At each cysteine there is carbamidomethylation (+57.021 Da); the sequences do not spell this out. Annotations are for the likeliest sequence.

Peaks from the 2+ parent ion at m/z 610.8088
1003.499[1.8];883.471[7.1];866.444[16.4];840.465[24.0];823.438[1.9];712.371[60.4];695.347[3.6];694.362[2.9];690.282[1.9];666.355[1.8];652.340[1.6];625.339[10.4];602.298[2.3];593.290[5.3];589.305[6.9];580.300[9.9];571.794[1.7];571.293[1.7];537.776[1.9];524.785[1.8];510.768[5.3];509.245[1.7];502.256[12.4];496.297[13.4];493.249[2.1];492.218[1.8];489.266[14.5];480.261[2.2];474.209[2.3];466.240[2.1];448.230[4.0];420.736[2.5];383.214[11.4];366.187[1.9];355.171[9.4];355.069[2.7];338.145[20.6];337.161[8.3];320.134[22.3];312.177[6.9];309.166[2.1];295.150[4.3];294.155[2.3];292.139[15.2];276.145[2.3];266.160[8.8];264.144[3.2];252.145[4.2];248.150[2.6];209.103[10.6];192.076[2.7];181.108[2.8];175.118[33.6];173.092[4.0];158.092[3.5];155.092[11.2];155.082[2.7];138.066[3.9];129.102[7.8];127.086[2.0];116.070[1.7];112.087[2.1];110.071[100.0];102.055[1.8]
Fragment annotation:
mz,ion
175.118,y1 +R
312.177,y2 +H
383.214,y3 +A
496.297,y4 +I
625.339,y5 +E
712.371,y6 +S
840.465,y7 +K
420.736,y7^2
489.266,y8^2 +H
524.785,y9^2 +A
509.245,b4
158.092,y1-NH3
295.150,y2-NH3
366.187,y3-NH3
694.362,y6-H2O
695.347,y6-NH3
823.438,y7-NH3
480.261,y8-H2O^2
492.218,b4-NH3
602.298,parent-NH3^2
181.108,internal-AH-CO
209.103,internal-AH
266.160,internal-HK
102.055,immonium E
110.071,immonium H
112.087,immonium R-NH3
Candidate sequences:
#1 (carb)-EAHKSEIAHR, probability 0.80
#2 EAHK(carb)SEIAHR, probability 0.10
Precursor neutral mass: 1219.603 Da

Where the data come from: Sampled organism(s): Rattus norvegicus. Experimental condition: method: nanoLC-MS/MS, data-dependent acquisition, label-free. Digestion: trypsin.